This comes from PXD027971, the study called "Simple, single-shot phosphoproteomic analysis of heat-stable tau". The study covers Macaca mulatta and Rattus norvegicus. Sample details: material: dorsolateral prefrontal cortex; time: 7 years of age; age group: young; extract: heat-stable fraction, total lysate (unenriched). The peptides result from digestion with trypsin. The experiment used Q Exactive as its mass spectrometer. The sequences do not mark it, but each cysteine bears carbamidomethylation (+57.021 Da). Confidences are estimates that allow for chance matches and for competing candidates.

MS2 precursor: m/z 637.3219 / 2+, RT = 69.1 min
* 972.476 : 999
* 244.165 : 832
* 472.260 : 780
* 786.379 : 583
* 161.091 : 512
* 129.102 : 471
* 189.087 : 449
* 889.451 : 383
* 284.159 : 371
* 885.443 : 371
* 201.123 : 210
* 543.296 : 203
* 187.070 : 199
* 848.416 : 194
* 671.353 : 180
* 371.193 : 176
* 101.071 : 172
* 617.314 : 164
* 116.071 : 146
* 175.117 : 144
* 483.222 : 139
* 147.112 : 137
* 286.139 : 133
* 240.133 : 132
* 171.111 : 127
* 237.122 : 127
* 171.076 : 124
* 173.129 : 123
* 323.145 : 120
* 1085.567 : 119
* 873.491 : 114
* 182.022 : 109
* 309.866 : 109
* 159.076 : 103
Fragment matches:
m/z 147.11: y1 +K
m/z 244.17: y2 +P
m/z 472.26: y4 +PM
m/z 543.30: y5 +A
m/z 671.35: y6 +Q
m/z 786.38: y7 +D
m/z 885.44: y8 +V
m/z 972.48: y9 +S
m/z 1085.57: y10 +L
m/z 189.09: b2 +TS
m/z 129.10: y1-18
m/z 171.08: b2-18
m/z 284.16: b3-18
m/z 371.19: b4-18
m/z 161.09: a2
m/z 173.13: int(SL-28)
m/z 201.12: int(SL)
m/z 101.07: imm. Q
Top candidate: TSLSVDQAPMPK (highly likely)
Elemental formula: C54H92N14O19S
Precursor error: -7.2 ppm
Backbone bonds with an ion: 9 of 11
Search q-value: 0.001
Precursor neutral mass: 1272.629 Da
Order not fixed by the main ion series: T1-S2, P9-M10